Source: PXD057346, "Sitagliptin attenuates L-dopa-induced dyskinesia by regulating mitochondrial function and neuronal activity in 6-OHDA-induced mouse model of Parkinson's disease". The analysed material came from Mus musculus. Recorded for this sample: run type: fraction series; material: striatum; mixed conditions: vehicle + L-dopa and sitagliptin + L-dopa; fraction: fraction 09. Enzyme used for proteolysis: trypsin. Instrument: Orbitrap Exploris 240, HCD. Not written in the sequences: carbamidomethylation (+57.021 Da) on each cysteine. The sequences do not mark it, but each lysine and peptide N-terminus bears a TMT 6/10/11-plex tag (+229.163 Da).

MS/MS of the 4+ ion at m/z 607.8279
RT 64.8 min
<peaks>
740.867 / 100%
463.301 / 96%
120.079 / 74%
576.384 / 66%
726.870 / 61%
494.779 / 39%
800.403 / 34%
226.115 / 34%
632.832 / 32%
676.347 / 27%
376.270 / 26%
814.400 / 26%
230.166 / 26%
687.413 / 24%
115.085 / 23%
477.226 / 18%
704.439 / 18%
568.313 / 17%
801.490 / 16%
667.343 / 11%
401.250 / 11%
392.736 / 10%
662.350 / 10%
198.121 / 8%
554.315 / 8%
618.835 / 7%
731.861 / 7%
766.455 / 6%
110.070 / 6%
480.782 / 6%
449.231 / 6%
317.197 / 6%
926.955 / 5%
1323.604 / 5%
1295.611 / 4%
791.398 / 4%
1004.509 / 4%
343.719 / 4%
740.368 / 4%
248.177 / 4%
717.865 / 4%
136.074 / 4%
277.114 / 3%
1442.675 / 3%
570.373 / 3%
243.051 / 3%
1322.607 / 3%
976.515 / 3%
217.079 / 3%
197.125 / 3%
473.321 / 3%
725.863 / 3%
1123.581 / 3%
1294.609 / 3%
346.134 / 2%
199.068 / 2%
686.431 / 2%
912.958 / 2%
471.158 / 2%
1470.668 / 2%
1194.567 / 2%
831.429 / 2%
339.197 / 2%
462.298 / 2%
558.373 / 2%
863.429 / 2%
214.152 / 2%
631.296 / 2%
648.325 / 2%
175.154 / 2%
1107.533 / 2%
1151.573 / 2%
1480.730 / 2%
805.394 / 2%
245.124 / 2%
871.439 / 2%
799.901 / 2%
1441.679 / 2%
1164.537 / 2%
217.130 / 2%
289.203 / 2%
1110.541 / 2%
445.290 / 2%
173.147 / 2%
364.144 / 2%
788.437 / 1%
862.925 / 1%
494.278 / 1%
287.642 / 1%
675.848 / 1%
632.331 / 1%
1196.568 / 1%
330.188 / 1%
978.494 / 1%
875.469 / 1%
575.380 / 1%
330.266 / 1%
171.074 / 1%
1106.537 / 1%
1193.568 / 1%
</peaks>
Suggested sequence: SCPGKFESEFPQISK [confident, 99%]
Error: -10.4 ppm
Matched intensity: 73%
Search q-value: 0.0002
Protein: Histidine-rich glycoprotein (Hrg, Q9ESB3)
Protein positions: 503-517
Taxon: Mus musculus
Precursor neutral mass: 2427.282 Da
Residues whose order the peaks leave open: P3-G4
Fragment annotation: 120.079: imm(F) | 198.121: internal PQ-CO | 199.068: internal ES-H2O | 217.079: internal ES | 217.130: internal FP-CO | 226.115: internal PQ | 230.166: intact tag | 245.124: internal FP | 277.114: internal FE | 289.203: a_1 | 317.197: b_1 | 339.197: internal PQI | 343.719: y_4-H2O(2+) | 346.134: internal FES-H2O | 364.144: internal FES | 376.270: y_1 | 392.736: y_5-NH3(2+) | 401.250: y_5(2+) | 445.290: y_2-H2O | 449.231: a_2 | 463.301: y_2 | 477.226: b_2 | 494.779: b_5(2+) | 558.373: y_3-H2O | 568.313: b_6(2+) | 576.384: y_3 | 631.296: b_4 | 632.832: b_7(2+) | 667.343: b_8-H2O(2+) | 676.347: b_8(2+) | 686.431: y_4-H2O | 687.413: y_4-NH3 | 704.439: y_4 | 731.861: b_9-H2O(2+) | 740.867: b_9(2+) | 788.437: internal PGKFE | 801.490: y_5 | 805.394: b_10-H2O(2+) | 814.400: b_10(2+) | 862.925: b_11(2+) | 863.429: b_11(2+) isotope | 875.469: internal PGKFES | 926.955: b_12(2+) | 1480.730: b_9